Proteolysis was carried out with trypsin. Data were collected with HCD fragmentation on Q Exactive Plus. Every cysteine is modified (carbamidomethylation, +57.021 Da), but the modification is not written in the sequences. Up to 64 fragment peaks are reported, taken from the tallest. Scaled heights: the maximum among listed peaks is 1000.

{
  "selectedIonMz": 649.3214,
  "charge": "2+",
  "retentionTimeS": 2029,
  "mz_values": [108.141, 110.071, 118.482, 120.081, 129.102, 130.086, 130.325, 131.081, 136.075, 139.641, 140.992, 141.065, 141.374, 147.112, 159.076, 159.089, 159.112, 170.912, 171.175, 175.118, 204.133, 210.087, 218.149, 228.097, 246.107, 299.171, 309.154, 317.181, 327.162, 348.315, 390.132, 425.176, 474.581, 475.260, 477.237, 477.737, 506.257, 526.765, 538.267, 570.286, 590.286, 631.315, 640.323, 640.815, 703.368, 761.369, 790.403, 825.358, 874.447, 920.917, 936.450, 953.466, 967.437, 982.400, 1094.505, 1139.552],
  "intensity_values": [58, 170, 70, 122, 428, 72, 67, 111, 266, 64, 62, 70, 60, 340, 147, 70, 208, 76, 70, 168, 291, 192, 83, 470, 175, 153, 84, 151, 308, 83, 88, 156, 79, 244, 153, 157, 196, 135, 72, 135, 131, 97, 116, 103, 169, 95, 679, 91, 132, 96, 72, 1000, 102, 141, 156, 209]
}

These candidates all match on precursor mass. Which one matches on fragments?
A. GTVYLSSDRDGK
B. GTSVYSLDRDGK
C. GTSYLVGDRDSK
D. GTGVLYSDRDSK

Option: B; peptide: GTSVYSLDRDGK.

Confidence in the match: near certain, 99%
Annotated peaks:
y1	147.112
y2	204.133
y4	475.260
y5	590.286
y6	703.368
y7	790.403
y8	953.466
y8^2	477.237
y9^2	526.765
y10^2	570.286
b2	159.076
b3	246.107
b10	1094.505
y1-18	129.102
y1-17	130.086
b2-18	141.065
b3-18	228.097
b4-18	327.162
a2	131.081
imm Y	136.075
y8^2 isotope	477.737